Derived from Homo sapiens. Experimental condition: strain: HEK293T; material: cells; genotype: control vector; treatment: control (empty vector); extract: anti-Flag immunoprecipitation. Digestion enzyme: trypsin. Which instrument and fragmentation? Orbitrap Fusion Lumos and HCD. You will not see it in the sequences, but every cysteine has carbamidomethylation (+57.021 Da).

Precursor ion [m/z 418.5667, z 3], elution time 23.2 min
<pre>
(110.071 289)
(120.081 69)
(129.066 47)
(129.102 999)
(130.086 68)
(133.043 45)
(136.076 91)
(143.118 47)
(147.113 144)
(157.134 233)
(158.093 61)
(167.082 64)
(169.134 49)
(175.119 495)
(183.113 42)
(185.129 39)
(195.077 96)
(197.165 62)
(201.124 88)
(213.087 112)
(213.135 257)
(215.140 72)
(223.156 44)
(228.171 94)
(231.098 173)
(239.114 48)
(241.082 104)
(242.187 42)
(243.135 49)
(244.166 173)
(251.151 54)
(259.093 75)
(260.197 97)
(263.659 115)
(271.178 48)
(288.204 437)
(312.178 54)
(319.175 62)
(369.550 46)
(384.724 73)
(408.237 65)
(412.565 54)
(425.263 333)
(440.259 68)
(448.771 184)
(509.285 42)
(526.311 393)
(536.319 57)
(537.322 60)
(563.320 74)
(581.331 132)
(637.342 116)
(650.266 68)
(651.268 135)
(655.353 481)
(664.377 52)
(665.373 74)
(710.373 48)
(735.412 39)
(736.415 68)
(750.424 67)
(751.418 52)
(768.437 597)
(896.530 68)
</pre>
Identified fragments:
mz,ion
110.071,Imm-H
158.093,y1-NH3
175.119,y1
213.135,y3++
215.140,internal LE-CO
223.156,internal HI-CO
228.171,internal VK
231.098,a2
239.114,internal TH
241.082,b2-H2O
242.187,internal KL
243.135,internal LE
251.151,internal HI
259.093,b2
263.659,y4++
271.178,y2-NH3
288.204,y2
319.175,y5-H2O++
384.724,y6++
408.237,y3-NH3
412.565,parent-H2O+++
425.263,y3
440.259,y7-NH3++
448.771,y7++
509.285,y4-NH3
526.311,y4
581.331,b5-H2O
637.342,y5-H2O
655.353,y5
710.373,b6-H2O
750.424,y6-H2O
751.418,y6-NH3
768.437,y6
896.530,y7
Plausible peptides: {"EEVKLETHIR": 0.99}
Formula: C54H92N16O18 | Calculated mass: 1252.6776 Da | Error: +0.6 ppm | Intensity explained: 62% | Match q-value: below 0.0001 | Taxon: Homo sapiens | Stretches of unproven order: none